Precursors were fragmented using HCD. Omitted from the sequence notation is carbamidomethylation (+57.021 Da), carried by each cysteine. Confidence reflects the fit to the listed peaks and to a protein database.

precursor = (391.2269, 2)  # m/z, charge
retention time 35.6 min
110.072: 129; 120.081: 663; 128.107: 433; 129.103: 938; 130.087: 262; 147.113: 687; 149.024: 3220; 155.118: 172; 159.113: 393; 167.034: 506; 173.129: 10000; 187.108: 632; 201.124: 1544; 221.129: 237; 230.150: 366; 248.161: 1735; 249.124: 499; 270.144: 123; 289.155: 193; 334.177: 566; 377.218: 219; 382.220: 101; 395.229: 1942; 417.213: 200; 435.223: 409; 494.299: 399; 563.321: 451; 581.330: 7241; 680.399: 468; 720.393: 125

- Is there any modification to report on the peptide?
  None to report.

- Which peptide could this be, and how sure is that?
  1. TVSVFTK | near certain

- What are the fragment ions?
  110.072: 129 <n/a>; 120.081: 663 <imm(F)>; 128.107: 433 <n/a>; 129.103: 938 <y1-H2O>; 130.087: 262 <y1-NH3>; 147.113: 687 <y1>; 149.024: 3220 <n/a>; 155.118: 172 <n/a>; 159.113: 393 <internal VS-CO>; 167.034: 506 <n/a>; 173.129: 10000 <a2>; 187.108: 632 <internal VS>; 201.124: 1544 <b2>; 221.129: 237 <internal FT-CO>; 230.150: 366 <y2-H2O>; 248.161: 1735 <y2>; 249.124: 499 <internal FT>; 270.144: 123 <b3-H2O>; 289.155: 193 <n/a>; 334.177: 566 <internal SVF>; 377.218: 219 <y3-H2O>; 382.220: 101 <precursor-H2O^2>; 395.229: 1942 <y3>; 417.213: 200 <n/a>; 435.223: 409 <internal SVFT>; 494.299: 399 <y4>; 563.321: 451 <y5-H2O>; 581.330: 7241 <y5>; 680.399: 468 <y6>; 720.393: 125 <n/a>

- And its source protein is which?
  Tyrosine-protein kinase ITK/TSK (ITK, Q08881), residues 274 to 280.